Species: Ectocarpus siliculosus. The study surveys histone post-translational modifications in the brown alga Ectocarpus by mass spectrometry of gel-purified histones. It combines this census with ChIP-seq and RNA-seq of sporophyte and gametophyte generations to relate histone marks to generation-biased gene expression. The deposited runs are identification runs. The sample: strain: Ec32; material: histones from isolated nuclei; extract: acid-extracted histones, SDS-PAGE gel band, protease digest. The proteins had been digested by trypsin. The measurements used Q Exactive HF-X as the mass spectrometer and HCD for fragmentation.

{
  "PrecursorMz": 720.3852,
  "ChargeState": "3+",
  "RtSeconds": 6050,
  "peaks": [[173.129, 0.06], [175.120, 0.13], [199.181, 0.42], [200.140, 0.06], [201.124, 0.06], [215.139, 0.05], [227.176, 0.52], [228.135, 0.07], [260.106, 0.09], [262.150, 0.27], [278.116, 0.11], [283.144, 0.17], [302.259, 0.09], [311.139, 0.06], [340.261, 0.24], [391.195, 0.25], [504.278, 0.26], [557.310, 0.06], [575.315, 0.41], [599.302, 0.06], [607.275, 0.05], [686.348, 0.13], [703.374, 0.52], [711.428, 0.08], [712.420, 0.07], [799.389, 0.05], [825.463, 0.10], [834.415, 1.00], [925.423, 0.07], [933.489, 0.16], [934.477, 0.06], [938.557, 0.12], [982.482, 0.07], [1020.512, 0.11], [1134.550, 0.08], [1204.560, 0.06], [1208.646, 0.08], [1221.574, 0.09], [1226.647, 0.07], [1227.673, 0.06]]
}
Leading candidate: LLLLEENLSNSVMQALESR (confidence 0.99)
Mods: none
Error: +1.6 ppm
Matched intensity: 85%
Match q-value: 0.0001
Species: Ectocarpus siliculosus
Marked peaks:
int. LS-CO 173.129
y1 175.120
a2 199.181
int. NL-CO 200.140
int. LS 201.124
b2 227.176
int. NL 228.135
int. MQ 260.106
y2 262.150
b3 340.261
y3 391.195
y4 504.278
y5-H2O 557.310
y5 575.315
y6-NH3 686.348
y6 703.374
b6 711.428
b7 825.463
y7 834.415
y8 933.489
b8 938.557
y9 1020.512
y10 1134.550
y11-NH3 1204.560
b11-H2O 1208.646
y11 1221.574
b11 1226.647